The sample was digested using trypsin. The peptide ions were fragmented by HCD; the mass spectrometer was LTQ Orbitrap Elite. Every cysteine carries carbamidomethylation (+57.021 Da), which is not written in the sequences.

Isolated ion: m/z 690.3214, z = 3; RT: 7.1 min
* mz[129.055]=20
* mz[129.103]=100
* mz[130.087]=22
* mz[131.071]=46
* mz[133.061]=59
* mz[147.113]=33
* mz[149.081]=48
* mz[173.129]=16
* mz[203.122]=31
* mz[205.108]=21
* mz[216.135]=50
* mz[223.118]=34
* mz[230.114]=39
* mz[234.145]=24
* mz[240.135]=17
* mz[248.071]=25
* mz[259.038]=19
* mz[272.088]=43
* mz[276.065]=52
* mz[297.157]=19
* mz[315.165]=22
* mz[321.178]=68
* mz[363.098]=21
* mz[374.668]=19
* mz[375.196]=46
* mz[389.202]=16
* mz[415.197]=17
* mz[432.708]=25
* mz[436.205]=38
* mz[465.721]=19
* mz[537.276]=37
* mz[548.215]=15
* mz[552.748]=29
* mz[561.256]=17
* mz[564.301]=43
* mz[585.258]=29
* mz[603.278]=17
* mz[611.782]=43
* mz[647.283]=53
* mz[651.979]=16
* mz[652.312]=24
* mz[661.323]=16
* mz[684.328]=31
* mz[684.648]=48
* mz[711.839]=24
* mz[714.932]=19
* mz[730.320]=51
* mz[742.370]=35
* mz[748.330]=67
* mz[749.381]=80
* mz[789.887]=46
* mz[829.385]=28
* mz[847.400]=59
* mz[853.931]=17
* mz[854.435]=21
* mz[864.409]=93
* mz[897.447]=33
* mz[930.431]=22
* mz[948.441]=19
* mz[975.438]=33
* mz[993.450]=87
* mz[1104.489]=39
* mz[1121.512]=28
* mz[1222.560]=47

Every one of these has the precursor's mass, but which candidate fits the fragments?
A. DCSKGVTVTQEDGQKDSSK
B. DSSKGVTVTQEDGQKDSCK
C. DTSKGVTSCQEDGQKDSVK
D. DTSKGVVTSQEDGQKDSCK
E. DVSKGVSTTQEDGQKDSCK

Answer A: DCSKGVTVTQEDGQKDSSK.

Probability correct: 99%
Interpreted peaks:
y1+ 147.113
y2+ 234.145
y3+ 321.178
y4+ 436.205
y5+ 564.301
y7+ 749.381
y7++ 375.196
y8+ 864.409
y8++ 432.708
y9+ 993.450
y10+ 1121.512
y10++ 561.256
y11+ 1222.560
y11++ 611.782
y12++ 661.323
y13++ 711.839
y15++ 789.887
y16++ 853.931
y17++ 897.447
y18+++ 651.979
b2+ 276.065
b3+ 363.098
b5+ 548.215
b6+ 647.283
b7+ 748.330
b7++ 374.668
b8+ 847.400
b9+ 948.441
b11++ 603.278
y1-H2O+ 129.103
y1-NH3+ 130.087
y2-H2O+ 216.135
y9-H2O+ 975.438
y10-NH3+ 1104.489
y10-NH3++ 552.748
y12-H2O++ 652.312
b7-H2O+ 730.320
b8-H2O+ 829.385
b8-H2O++ 415.197
b9-H2O+ 930.431
b9-H2O++ 465.721
a2+ 248.071
prec-NH3+++ 684.648
internal-TQ 230.114
y16++ iso1 854.435